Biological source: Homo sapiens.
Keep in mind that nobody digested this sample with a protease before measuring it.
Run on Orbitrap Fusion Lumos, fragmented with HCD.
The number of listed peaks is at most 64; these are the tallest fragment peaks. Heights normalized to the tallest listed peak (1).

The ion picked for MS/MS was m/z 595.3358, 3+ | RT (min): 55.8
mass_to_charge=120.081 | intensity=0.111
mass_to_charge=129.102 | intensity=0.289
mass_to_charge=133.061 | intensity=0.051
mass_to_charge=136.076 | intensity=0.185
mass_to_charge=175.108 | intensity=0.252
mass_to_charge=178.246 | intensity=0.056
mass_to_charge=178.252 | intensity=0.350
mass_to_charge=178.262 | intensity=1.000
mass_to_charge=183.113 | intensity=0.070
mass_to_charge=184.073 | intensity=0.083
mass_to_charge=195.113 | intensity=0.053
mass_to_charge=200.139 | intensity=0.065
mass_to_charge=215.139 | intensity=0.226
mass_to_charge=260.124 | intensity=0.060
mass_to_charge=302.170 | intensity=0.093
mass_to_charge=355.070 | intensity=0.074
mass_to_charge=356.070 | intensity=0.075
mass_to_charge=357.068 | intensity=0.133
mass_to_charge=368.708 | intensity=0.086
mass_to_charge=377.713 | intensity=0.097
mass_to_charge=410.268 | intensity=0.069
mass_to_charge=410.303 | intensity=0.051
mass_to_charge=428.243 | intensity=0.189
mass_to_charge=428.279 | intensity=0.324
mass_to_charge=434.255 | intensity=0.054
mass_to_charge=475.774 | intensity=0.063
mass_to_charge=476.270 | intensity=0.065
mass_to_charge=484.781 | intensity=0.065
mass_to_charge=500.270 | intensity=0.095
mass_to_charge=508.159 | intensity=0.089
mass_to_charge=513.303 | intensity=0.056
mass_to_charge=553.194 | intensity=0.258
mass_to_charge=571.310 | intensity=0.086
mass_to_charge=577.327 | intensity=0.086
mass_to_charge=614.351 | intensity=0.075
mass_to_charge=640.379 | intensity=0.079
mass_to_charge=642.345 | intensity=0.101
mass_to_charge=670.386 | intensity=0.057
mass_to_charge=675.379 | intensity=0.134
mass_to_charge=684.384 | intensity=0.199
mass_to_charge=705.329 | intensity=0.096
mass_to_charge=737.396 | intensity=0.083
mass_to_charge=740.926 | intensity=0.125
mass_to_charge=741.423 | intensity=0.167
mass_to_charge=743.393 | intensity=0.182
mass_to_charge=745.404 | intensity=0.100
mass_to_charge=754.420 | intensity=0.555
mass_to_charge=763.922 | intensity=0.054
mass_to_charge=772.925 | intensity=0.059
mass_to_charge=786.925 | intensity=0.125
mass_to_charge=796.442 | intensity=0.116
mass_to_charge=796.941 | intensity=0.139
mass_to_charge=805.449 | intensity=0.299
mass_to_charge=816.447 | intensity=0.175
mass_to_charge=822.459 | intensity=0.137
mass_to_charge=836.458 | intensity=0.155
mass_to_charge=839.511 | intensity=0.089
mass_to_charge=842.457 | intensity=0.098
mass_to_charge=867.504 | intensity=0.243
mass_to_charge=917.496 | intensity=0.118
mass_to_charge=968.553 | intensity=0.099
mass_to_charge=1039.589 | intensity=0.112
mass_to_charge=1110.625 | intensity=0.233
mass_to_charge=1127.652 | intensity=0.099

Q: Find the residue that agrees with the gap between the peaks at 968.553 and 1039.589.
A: The two peaks differ by 71.036; this matches alanine (A), residue mass 71.037.

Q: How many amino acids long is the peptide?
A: The peptide is 16 residues long.

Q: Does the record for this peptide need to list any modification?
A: No reportable modification.

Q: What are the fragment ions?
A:
* 175.108 = y2+
* 368.708 = b6-H2O++
* 377.713 = b6++
* 434.255 = b7++
* 475.774 = b8-H2O++
* 476.270 = b8-NH3++
* 484.781 = b8++
* 500.270 = int. KEIE
* 640.379 = b5+
* 675.379 = b12-H2O++
* 684.384 = b12++
* 737.396 = b6-NH3+
* 740.926 = b13++
* 741.423 = b13++ isotope
* 745.404 = y7+
* 754.420 = b6+
* 796.442 = b14-H2O++
* 796.941 = b14-NH3++
* 805.449 = b14++
* 816.447 = y8+
* 839.511 = a7+
* 867.504 = b7+
* 917.496 = y9+
* 968.553 = b8+
* 1039.589 = b9+
* 1110.625 = b10+

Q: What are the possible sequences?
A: QLRELNITAAKEIEVG [0.99]

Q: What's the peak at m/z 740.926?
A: Ion b13++ is the peak at m/z 740.926: the first 13 residues (QLRELNITAAKEI), charge 2+.

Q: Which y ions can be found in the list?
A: y2, y7, y8 and y9.